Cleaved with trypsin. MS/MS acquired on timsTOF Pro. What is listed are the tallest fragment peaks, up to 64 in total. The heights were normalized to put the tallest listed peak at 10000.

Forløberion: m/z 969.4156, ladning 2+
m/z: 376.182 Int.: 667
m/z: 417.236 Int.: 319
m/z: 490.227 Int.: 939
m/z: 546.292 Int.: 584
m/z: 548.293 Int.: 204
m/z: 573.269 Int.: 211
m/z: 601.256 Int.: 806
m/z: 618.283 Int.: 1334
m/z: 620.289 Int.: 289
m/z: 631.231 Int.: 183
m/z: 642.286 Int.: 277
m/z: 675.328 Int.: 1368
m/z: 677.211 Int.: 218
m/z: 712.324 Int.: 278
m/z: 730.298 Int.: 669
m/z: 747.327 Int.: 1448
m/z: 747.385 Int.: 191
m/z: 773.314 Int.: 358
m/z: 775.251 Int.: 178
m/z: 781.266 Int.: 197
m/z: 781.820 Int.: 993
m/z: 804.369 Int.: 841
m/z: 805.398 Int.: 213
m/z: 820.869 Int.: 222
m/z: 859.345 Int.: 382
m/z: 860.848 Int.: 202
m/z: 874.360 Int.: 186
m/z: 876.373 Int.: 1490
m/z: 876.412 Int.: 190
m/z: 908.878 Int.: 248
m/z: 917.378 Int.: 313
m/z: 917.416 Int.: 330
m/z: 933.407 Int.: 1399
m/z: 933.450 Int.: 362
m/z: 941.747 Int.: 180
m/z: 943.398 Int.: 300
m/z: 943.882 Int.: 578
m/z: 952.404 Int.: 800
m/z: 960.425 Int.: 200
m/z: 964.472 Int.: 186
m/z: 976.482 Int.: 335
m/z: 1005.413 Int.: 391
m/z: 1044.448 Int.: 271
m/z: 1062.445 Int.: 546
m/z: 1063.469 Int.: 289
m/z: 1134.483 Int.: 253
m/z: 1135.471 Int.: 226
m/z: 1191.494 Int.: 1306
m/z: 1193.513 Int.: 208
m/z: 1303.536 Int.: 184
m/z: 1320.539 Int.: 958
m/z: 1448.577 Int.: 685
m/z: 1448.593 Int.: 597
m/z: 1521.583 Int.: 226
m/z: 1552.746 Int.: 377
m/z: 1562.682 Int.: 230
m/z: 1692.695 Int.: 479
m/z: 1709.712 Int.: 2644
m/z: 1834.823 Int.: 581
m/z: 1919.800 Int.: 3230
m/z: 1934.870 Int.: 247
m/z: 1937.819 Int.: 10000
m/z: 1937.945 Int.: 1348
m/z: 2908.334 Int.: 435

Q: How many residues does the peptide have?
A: It has 15 residues.

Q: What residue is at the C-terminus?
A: Arginine, written R.

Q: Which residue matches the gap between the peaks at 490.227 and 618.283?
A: For a gap of 128.056, the match is glutamine (Q), with residue mass 128.059.

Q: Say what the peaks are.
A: y3 = 417.236 | y4 = 546.292 | y5 = 675.328 | y6 = 804.369 | y7 = 933.407 | y8 = 1062.445 | y9 = 1191.494 | y10 = 1320.539 | y11 = 1448.593 | y12²⁺ = 781.820 | y13 = 1709.712 | b3 = 376.182 | b4 = 490.227 | b5 = 618.283 | b6 = 747.327 | b7 = 876.373 | b8 = 1005.413 | b12 = 1521.583 | y8-H2O = 1044.448 | y12-NH3²⁺ = 773.314 | y13-NH3 = 1692.695 | b5-NH3 = 601.256 | b6-NH3 = 730.298 | b7-NH3 = 859.345 | p = 1937.819

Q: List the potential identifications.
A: DLFNQEEEEEEEEIR (confidence 99%)